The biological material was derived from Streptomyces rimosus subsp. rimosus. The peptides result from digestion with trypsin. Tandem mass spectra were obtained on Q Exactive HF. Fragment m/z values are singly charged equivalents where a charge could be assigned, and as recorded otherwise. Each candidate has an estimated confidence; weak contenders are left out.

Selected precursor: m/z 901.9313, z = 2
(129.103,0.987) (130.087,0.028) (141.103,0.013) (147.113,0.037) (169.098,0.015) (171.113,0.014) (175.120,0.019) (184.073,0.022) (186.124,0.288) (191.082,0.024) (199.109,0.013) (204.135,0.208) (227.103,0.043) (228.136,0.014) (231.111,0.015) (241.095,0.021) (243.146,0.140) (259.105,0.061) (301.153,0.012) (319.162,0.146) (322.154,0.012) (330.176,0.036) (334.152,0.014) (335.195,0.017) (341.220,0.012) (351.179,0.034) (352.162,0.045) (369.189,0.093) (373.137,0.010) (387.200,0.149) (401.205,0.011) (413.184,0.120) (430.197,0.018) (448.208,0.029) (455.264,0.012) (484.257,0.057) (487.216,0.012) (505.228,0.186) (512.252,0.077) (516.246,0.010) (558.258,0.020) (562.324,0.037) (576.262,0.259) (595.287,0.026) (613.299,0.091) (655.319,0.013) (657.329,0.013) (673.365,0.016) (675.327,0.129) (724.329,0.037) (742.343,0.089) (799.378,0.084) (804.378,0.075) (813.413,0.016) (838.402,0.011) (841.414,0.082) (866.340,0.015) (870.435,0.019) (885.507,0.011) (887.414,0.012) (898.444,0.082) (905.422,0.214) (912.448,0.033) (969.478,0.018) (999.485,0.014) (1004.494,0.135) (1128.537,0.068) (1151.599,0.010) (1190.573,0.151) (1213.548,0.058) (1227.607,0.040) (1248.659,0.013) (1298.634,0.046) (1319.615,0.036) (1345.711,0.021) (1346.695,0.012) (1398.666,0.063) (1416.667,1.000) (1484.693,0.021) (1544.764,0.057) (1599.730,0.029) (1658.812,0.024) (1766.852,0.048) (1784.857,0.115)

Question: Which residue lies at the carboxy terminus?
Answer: Lysine, K.

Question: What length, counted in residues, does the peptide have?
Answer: Residue count: 18.

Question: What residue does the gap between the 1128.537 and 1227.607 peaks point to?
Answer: Delta = 99.070; match: valine (V) (residue mass 99.068).

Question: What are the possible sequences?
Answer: GSGGKPEWVTEVAGEDGK [confident]

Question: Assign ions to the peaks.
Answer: 1416.67 is y13; 129.10 is y1-H2O; 186.12 is y2-H2O; 576.26 is y6; 905.42 is y9; 204.14 is y2; 505.23 is y5; 1190.57 is y11; 387.20 is b5; 319.16 is y3; 243.15 is int(GGK); 1004.49 is y10; 675.33 is y7; 413.18 is int(PEW); 369.19 is b5-H2O; 613.30 is b7; 742.34 is int(PEWVTE); 799.38 is b8; 898.44 is b9; 512.25 is int(PEWV); 804.38 is y8; 1128.54 is b11; 1398.67 is y13-H2O; 259.11 is b4; 1544.76 is y14; 484.26 is b6; 1298.63 is b13; 227.10 is int(PE); 1227.61 is b12; 147.11 is y1; 1319.62 is y12; 330.18 is int(SGGK); 1599.73 is b16; 448.21 is y4; 130.09 is y1-NH3; 595.29 is b7-H2O; 1658.81 is y16; 184.07 is b3-H2O; 241.10 is b4-H2O; 1484.69 is b15; 558.26 is y6-H2O; 430.20 is y4-H2O; 231.11 is a4; 171.11 is int(VA); 228.14 is int(VAG); 999.49 is b10; 657.33 is y7-H2O; 199.11 is int(PE-CO); 301.15 is y3-H2O; 887.41 is y9-H2O; 487.22 is y5-H2O; 401.21 is int(TEVA); 373.14 is int(AGED); 516.25 is int(EWVT)

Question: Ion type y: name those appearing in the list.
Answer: y1, y2, y3, y4, y5, y6, y7, y8, y9, y10, y11, y12, y13, y14 and y16.

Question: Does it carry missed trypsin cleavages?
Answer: No.

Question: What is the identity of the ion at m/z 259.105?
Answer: You are looking at b4 at m/z 259.105, which corresponds to the first 4 residues (GSGG), charge 1+.

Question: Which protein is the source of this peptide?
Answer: Peptidase propeptide and YPEB domain protein (SRIMR7_08755, A0ABY3YWB7), residues 43 to 60.